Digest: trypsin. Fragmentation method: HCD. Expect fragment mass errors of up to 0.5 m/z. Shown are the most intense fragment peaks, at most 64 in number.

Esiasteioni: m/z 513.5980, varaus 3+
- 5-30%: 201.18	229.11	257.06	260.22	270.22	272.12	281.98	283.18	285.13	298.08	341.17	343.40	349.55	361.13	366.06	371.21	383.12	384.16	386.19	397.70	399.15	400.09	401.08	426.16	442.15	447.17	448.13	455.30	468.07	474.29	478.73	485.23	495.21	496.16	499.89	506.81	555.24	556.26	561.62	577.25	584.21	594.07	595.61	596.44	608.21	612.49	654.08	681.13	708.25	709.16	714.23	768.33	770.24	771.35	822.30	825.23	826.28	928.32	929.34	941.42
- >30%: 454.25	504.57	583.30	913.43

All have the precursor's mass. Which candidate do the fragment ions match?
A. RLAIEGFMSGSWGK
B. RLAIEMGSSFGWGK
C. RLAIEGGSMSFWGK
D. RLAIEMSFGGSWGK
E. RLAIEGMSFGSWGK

Option: B; peptide: RLAIEMGSSFGWGK. Number of matched b and y ions: 5 for A, 14 for B, 6 for C, 9 for D and 9 for E.

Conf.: 99%
Peak identities:
270.22  b2
341.17  b3
386.19  b7²⁺
447.17  y4
448.13  y4 M+1
454.25  b4
455.30  b4 M+1
478.73  y9²⁺
577.25  y5-NH3
583.30  b5
584.21  b5 M+1
768.33  y7
771.35  b7